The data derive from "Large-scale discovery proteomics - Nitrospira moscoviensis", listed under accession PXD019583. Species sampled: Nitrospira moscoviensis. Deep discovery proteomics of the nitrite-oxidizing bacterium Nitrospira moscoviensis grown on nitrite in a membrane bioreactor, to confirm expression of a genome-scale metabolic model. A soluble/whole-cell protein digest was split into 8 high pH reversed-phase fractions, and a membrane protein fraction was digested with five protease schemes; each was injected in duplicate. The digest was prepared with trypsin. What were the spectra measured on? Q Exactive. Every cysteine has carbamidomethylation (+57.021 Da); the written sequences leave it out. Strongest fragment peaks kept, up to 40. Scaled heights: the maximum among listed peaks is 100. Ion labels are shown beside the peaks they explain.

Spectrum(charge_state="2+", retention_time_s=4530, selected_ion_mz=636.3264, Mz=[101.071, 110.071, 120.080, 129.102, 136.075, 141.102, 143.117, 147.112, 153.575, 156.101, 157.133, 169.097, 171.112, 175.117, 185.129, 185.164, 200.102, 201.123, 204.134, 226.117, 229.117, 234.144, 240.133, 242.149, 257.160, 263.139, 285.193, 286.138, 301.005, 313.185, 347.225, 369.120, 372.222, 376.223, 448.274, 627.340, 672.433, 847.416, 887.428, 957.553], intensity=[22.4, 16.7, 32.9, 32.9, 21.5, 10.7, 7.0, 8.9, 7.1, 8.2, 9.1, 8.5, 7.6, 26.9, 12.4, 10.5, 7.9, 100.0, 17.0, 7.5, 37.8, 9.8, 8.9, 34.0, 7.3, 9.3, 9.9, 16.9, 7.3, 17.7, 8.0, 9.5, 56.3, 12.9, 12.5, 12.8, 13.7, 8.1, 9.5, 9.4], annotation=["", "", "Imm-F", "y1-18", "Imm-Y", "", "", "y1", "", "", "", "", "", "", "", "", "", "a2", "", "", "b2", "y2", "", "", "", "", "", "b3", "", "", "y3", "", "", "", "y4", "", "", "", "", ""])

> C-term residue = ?
Lysine, i.e. K.

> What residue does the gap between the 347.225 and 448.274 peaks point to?
Observed 101.049, residue mass 101.048, matched to threonine (T).

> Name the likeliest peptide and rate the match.
DIGVEFYTLSK - very high, 99%

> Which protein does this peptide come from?
Putative aminotransferase, PLP-dependent (yfdZ, A0A0K2GIQ6), residues 231 to 241.